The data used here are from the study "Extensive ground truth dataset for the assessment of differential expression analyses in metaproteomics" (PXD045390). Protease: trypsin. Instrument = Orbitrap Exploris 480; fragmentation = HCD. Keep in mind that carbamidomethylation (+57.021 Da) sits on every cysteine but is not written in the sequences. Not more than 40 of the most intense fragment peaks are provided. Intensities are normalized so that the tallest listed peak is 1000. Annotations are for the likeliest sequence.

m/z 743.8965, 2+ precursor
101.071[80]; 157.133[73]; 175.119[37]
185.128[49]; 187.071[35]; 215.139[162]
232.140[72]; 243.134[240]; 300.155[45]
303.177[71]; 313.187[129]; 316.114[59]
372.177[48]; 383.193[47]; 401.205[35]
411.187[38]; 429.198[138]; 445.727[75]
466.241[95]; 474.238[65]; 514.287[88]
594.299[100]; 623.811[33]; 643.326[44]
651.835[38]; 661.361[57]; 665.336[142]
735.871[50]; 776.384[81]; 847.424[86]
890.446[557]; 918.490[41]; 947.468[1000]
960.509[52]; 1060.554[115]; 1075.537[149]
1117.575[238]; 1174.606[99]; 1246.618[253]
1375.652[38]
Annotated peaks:
ion	m/z
y(6)+	661.361
y(7)+	776.384
y(8)+	847.424
y(9)+	960.509
y(10)+	1075.537
y(11)+	1174.606
y(12)++	651.835
b(2)+	185.128
b(3)+	313.187
y(12)-NH3++	643.326
a(2)+	157.133
immonium Q	101.071
Call: AIQVDLADADATRK 0.99
Modified residues: none
Calculated mass: 1485.7787 Da
Intensity explained: 19%
Cleavages seen: 7 of 13
Protein: Short-chain dehydrogenase (RL0634, Q1MLM5)
Neutral mass: 1485.778 Da
Probable second peptide in the scan: IEEGLGPQAQYAGR, charge 2, m/z 744.88; its peaks: y(1)+ 175.119, y(2)+ 232.140, b(2)+ 243.134, y(3)+ 303.177, b(3)+ 372.177, b(4)+ 429.198, y(4)+ 466.241, y(5)+ 594.299, y(6)+ 665.336, y(8)+ 890.446, y(9)+ 947.468, y(10)+ 1060.554, y(11)+ 1117.575, y(12)+ 1246.618, y(13)+ 1375.652